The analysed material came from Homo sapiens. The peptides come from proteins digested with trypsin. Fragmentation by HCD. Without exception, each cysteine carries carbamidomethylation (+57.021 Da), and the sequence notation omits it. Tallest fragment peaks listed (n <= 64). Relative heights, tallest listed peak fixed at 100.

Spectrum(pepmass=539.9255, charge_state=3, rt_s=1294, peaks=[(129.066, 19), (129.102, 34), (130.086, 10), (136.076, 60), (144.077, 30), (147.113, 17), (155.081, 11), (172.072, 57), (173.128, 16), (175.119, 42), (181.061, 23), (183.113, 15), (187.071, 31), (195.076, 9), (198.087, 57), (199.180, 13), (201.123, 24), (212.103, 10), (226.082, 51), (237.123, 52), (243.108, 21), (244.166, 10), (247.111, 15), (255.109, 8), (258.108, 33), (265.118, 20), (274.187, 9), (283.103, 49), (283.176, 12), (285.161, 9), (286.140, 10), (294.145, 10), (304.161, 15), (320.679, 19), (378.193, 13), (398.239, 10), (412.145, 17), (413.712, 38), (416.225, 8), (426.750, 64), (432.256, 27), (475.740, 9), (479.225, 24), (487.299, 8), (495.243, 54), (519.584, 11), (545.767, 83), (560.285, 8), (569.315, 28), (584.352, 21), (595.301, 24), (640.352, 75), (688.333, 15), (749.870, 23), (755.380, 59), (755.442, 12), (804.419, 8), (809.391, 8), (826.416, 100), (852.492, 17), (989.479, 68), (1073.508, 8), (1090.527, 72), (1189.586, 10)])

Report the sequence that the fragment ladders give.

Charge 3+ and m/z 539.9255 put the neutral mass of the precursor at 1616.755 Da.

y ions, from the C-terminus, starting at water plus a proton (19.018):
y1 175.119: +156.101 = R
y2 304.161: +129.042 = E
y3 432.256: +128.095 = K
y4 569.315: +137.059 = H
y5 640.352: +71.037 = A
y6 755.380: +115.028 = D
y7 826.416: +71.036 = A
y8 989.479: +163.063 = Y
y9 1090.527: +101.048 = T
y10 1189.586: +99.059 = V
MH+ exceeds the last y ion by 428.18, corresponding to an unassigned stretch

The b ladder begins at 1.007 (a proton) and is read from the N-terminus:
b? 172.072: +171.065 = a gap consistent with G + N
b? 243.108: +71.036 = A

Between the cleavages of b 243.108 and y 1189.586, by the precursor mass: 186.08 = a gap consistent with W, or A + D, or E + G

What the steps support is {171.065}A{186.08}VTYADAHKER; they leave the rest open.

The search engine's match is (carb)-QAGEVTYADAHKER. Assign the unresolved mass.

171.065 Da is (carb)-Q, whose residues add up to 171.064.
186.08 Da is GE, whose residues add up to 186.064.
The whole peptide comes to 1616.754 Da, against 1616.755 measured.

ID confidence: 99%
Matched peaks: 175.119 is y1, 304.161 is y2, 432.256 is y3, 569.315 is y4, 285.161 is y4++, 640.352 is y5, 320.679 is y5++, 755.380 is y6, 378.193 is y6++, 826.416 is y7, 413.712 is y7++, 989.479 is y8, 495.243 is y8++, 1090.527 is y9, 545.767 is y9++, 1189.586 is y10, 595.301 is y10++, 688.333 is y12++, 172.072 is b1, 243.108 is b2, 809.391 is y7-NH3, 1073.508 is y9-NH3, 226.082 is b2-NH3, 283.103 is b3-NH3, 412.145 is b4-NH3, 144.077 is a1, 129.066 is internal-AG, 173.128 is internal-VT-CO, 183.113 is internal-VT-H2O, 187.071 is internal-GE, 201.123 is internal-VT, 237.123 is internal-TY-CO, 258.108 is internal-AGE, 265.118 is internal-TY, 286.140 is internal-GEV, 136.076 is imm. Y